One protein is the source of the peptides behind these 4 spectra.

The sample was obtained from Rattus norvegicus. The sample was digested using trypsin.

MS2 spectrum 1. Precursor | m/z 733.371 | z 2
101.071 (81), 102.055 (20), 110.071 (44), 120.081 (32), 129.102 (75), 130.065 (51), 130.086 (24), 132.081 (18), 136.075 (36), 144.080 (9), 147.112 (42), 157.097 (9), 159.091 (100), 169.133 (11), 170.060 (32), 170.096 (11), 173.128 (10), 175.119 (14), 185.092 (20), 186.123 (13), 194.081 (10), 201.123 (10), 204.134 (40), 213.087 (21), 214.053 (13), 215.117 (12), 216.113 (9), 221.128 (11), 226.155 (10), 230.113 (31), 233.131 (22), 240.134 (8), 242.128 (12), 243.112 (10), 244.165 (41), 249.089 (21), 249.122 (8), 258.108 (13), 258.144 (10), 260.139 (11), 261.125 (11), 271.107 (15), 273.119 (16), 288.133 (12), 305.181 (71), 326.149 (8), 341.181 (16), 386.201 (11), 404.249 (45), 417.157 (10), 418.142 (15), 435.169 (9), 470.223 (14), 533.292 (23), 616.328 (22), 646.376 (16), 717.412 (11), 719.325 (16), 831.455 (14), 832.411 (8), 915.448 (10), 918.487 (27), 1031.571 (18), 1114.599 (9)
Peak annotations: 159.091 immonium W, 129.102 y1-18, 305.181 y3, 404.249 y4, 147.112 y1, 204.134 y2, 918.487 y9, 130.086 y1-17, 533.292 y5, 102.055 immonium E, 1031.571 y10, 646.376 y6, 273.119 internal SNA, 831.455 y8, 186.123 y2-18, 288.133 b2, 260.139 a2, 386.201 internal LSNA, 717.412 y7, 258.144 internal VTG, 417.157 b3-18, 435.169 b3, 240.134 internal VTG-18
Match: WTM(+15.99)LSNALEVTGK
Conf.: 0.99

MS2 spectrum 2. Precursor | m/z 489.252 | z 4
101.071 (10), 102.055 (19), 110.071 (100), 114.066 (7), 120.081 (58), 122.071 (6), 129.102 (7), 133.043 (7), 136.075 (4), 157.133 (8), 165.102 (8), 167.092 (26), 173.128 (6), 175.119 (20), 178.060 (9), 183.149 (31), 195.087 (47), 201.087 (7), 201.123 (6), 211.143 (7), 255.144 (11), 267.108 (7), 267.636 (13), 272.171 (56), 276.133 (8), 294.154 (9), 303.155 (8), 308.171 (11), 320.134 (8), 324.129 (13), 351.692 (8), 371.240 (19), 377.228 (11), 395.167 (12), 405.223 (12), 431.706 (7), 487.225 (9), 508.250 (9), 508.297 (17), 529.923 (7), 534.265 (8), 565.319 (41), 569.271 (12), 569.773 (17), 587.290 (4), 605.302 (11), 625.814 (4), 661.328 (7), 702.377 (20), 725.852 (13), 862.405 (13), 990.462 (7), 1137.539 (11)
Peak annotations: 110.071 immonium H, 120.081 immonium F, 272.171 y2, 195.087 internal GH, 565.319 y5, 183.149 internal PL-28, 167.092 internal GH-28, 702.377 y6, 175.119 y1, 102.055 immonium E, 371.240 y3, 508.297 y4, 862.405 y7, 324.129 internal GHE, 725.852 y12^2, 395.167 internal GHEA, 405.223 internal PLGH, 569.271 y9^2, 1137.539 y9, 605.302 internal PLGHEA, 308.171 internal LGH, 255.144 y2-17, 101.071 immonium Q, 294.154 internal GHV, 487.225 y8-17^2, 351.692 y6^2, 534.265 internal PLGHE, 276.133 internal FQ, 267.108 internal HE, 431.706 y7^2, 529.923 y13^3, 661.328 y11^2, 133.043 immonium C(cam), 990.462 y8, 211.143 internal PL, 201.087 internal EA, 625.814 y10^2
Match: VPLGHEAIFQC(+57.02)HGHVPR
Conf.: 0.99

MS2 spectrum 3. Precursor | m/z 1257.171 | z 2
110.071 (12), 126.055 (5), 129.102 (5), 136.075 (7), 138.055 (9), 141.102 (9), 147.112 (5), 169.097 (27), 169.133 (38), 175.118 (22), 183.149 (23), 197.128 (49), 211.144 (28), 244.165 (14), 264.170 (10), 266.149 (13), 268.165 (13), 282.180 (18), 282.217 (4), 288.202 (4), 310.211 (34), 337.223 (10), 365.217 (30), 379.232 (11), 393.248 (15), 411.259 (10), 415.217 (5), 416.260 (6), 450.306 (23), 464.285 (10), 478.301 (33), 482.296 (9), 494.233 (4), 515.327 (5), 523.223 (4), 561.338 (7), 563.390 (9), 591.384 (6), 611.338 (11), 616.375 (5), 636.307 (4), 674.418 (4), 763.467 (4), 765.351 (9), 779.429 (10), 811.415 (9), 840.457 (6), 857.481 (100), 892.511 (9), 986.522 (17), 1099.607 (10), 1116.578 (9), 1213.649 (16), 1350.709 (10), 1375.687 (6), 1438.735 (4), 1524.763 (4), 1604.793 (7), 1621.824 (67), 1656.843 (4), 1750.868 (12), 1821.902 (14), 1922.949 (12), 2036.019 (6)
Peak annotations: 857.481 y8, 1621.824 y15, 197.128 internal PV, 169.133 internal PV-28, 310.211 internal PVL, 478.301 b5, 365.217 internal PAPV, 211.144 b2, 169.097 internal PA, 183.149 a2, 450.306 a5, 175.118 y1, 282.180 b3, 986.522 y9, 1213.649 y11, 1821.902 y17, 266.149 internal PAP, 268.165 internal APV, 1922.949 y18, 1750.868 y16, 110.071 immonium H, 611.338 internal PVLTAE, 379.232 b4, 264.170 b3-18, 1099.607 y10, 411.259 internal PVLT, 1350.709 y12, 1116.578 y21^2, 811.415 y15^2, 563.390 a6, 892.511 b9, 482.296 internal PVLTA, 141.102 internal PA-28, 1604.793 y15-17, 416.260 y3, 591.384 b6, 840.457 y8-17, 2036.019 y19, 415.217 internal LTAE, 515.327 y4, 616.375 y5, 636.307 internal PSSHNL, 1524.763 y14, 523.223 internal PSSHN, 674.418 b7-18, 288.202 y2, 1656.843 b16, 494.233 internal HNLE, 763.467 b8
Match: LPAPVLTAEPSSHNLEPGSTVQLR
Conf.: 0.99

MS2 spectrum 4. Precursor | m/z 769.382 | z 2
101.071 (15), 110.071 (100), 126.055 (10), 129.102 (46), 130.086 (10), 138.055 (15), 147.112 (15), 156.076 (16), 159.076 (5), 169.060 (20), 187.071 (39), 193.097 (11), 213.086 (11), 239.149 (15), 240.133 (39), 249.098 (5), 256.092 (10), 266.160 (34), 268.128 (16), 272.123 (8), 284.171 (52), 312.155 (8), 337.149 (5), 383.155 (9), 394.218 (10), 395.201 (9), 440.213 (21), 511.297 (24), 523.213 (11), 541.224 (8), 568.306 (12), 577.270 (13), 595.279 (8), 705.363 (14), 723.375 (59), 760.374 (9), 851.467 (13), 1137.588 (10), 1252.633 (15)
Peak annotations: 110.071 immonium H, 723.375 y6, 284.171 y2, 129.102 y1-18, 187.071 b2, 266.160 y2-18, 511.297 y4, 440.213 internal PDVQ, 169.060 b2-18, 268.128 b3-18, 147.112 y1, 101.071 immonium Q, 1252.633 y11, 705.363 y6-18, 577.270 internal PDVQH, 851.467 y7, 213.086 internal PD, 1137.588 y10, 130.086 y1-17, 394.218 y3-18, 395.201 y3-17, 383.155 b4-18, 760.374 precursor-18^2, 312.155 internal PDV, 272.123 internal GVD, 541.224 b6-18, 159.076 a2
Match: EGVDGTQKPDVQHK
Conf.: 0.99

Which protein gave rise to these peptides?
Alpha-1B-glycoprotein (A1bg, Q9EPH1).

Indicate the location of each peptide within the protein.
WTMLSNALEVTGK (114-126), EGVDGTQKPDVQHK (167-180), LPAPVLTAEPSSHNLEPGSTVQLR (319-342), VPLGHEAIFQCHGHVPR (431-447).

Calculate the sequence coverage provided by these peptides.
The sequence coverage is 68 of 513 residues, equal to 13%.